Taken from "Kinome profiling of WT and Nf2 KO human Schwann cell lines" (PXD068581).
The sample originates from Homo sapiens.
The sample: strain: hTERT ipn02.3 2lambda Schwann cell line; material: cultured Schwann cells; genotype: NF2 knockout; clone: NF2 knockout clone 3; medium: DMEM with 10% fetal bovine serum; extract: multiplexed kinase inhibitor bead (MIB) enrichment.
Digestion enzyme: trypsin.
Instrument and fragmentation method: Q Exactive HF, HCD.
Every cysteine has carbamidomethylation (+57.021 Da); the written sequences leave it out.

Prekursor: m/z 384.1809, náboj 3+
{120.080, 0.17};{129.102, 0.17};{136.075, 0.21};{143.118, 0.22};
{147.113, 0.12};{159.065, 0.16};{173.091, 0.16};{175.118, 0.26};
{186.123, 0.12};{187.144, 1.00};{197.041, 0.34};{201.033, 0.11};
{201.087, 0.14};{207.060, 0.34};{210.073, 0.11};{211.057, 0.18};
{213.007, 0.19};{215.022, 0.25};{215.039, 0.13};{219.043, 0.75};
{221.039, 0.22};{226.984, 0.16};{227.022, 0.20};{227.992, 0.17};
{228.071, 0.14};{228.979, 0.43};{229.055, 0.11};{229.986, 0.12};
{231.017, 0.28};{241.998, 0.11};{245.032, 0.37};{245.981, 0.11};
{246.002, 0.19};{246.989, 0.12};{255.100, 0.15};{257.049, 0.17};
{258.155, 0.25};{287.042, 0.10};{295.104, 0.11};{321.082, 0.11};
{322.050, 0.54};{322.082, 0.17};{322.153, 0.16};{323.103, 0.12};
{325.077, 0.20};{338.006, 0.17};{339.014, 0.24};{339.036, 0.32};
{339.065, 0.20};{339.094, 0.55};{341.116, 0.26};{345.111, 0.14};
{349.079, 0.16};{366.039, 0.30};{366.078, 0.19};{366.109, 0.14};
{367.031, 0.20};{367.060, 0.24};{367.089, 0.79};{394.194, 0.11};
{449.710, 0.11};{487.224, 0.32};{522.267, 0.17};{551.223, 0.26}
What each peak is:
- 175.118: y1
- 322.153: y2
- 258.155: y2-CH4SO
- 522.267: y4-CH4SO
- 143.118: a2
- 136.075: immonium Y
Putative peptide: VAEAGHYTM[Oxidation]R (60%)